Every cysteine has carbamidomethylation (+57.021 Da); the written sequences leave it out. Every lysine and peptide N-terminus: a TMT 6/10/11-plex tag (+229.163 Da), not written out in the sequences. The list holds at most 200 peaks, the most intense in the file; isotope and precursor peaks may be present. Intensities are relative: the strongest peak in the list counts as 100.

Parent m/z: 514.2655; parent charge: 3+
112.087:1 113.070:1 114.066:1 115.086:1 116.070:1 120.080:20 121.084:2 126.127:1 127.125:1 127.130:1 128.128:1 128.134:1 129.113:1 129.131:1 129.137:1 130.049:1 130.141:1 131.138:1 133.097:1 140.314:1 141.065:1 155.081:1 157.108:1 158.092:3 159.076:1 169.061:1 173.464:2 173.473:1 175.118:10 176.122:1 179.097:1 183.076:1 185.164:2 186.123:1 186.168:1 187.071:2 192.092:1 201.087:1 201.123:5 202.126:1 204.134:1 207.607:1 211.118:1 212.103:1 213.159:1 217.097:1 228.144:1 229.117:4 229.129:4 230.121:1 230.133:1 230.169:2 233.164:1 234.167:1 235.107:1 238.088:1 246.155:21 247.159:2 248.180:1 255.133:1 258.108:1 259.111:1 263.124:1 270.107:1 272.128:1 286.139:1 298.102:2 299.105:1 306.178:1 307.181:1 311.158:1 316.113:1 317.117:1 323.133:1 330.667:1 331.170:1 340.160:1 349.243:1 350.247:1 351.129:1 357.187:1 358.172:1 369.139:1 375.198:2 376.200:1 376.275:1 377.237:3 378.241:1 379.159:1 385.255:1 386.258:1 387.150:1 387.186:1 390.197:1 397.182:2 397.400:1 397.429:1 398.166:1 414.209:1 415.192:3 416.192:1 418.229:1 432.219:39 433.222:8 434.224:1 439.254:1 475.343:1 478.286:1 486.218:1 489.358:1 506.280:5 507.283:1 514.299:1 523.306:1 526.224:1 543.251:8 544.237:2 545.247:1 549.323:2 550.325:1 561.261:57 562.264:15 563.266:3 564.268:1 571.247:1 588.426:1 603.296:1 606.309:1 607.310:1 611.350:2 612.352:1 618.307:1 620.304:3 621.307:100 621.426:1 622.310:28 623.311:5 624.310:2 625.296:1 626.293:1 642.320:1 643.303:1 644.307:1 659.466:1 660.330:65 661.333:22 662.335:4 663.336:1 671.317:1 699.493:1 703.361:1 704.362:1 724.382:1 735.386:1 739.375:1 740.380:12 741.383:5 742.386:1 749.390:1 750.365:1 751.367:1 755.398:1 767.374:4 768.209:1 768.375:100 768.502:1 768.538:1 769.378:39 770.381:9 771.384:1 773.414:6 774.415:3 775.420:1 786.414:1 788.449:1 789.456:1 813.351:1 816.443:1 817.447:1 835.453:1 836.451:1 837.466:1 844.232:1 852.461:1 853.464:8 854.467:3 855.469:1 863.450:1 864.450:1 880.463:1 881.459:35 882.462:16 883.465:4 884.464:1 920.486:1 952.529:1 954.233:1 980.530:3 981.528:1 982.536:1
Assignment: FEDFIVEGEAR, confident, 99%
PTMs: only the fixed ones | Chemical formula: C67[13C]4H106N15[15N]O22 | Monoisotopic mass: 1539.7772 Da | Precursor mass error: -1.6 ppm | Intensity explained: 93% | Bonds covered: 10 of 10 | Residues the ladder does not order: none
Peaks accounted for: 112.087 = imm. R-NH3; 120.080 = imm. F; 121.084 = imm. F isotope; 126.127 = reporter ion; 127.125 = reporter ion; 127.130 = reporter ion; 128.128 = reporter ion; 128.134 = reporter ion; 129.113 = imm. R; 129.131 = reporter ion; 129.137 = reporter ion; 130.141 = reporter ion; 131.138 = reporter ion; 157.108 = y1-H2O; 158.092 = y1-NH3; 159.076 = internal EG-CO; 169.061 = internal EG-H2O; 175.118 = y1; 176.122 = y1 isotope; 179.097 = y3-H2O^2; 183.076 = internal EA-H2O; 185.164 = internal IV-CO; 186.168 = internal IV-CO isotope; 187.071 = internal EG; 201.087 = internal EA; 201.123 = internal VE-CO; 202.126 = internal VE-CO isotope; 207.607 = y4-H2O^2; 213.159 = internal IV; 228.144 = y2-H2O; 229.117 = internal VE; 229.129 = y2-NH3; 230.121 = internal VE isotope; 230.133 = y2-NH3 isotope; 230.169 = tag ion; 246.155 = y2; 247.159 = y2 isotope; 258.108 = internal GEA; 259.111 = internal GEA isotope; 272.128 = y5-H2O^2; 286.139 = internal VEG; 298.102 = internal EGE-H2O; 299.105 = internal EGE-H2O isotope; 316.113 = internal EGE; 317.117 = internal EGE isotope; 330.667 = y6^2; 331.170 = y6^2 isotope; 349.243 = a1; 350.247 = a1 isotope; 357.187 = y3-H2O; 358.172 = y3-NH3; 375.198 = y3; 376.200 = y3 isotope; 377.237 = b1; 378.241 = b1 isotope; 387.150 = internal EGEA; 414.209 = y4-H2O; 415.192 = y4-NH3; 416.192 = y4-NH3 isotope; 432.219 = y4; 433.222 = y4 isotope; 434.224 = y4 2nd isotope; 478.286 = a2; 506.280 = b2; 507.283 = b2 isotope; 543.251 = y5-H2O; 544.237 = y5-NH3; 561.261 = y5; 562.264 = y5 isotope; 563.266 = y5 2nd isotope; 564.268 = y5 3rd isotope; 603.296 = b3-H2O; 621.307 = b3; 622.310 = b3 isotope; 623.311 = b3 2nd isotope; 624.310 = b3 3rd isotope; 642.320 = y6-H2O; 643.303 = y6-NH3; 644.307 = y6-NH3 isotope; 660.330 = y6; 661.333 = y6 isotope; 662.335 = y6 2nd isotope; 663.336 = y6 3rd isotope; 740.380 = a4; 741.383 = a4 isotope; 742.386 = a4 2nd isotope; 750.365 = b4-H2O; 751.367 = b4-H2O isotope; 755.398 = y7-H2O; 768.375 = b4; 769.378 = b4 isotope; 770.381 = b4 2nd isotope; 771.384 = b4 3rd isotope; 773.414 = y7; 774.415 = y7 isotope; 775.420 = y7 2nd isotope; 853.464 = a5; 854.467 = a5 isotope; 855.469 = a5 2nd isotope; 863.450 = b5-H2O; 864.450 = b5-H2O isotope; 881.459 = b5; 882.462 = b5 isotope; 883.465 = b5 2nd isotope; 884.464 = b5 3rd isotope; 920.486 = y8; 952.529 = a6; 980.530 = b6; 981.528 = b6 isotope; 982.536 = b6 2nd isotope

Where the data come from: Sample origin: Thermochaetoides thermophila. Proteolytic enzyme: trypsin. Setup: Q Exactive Plus, HCD.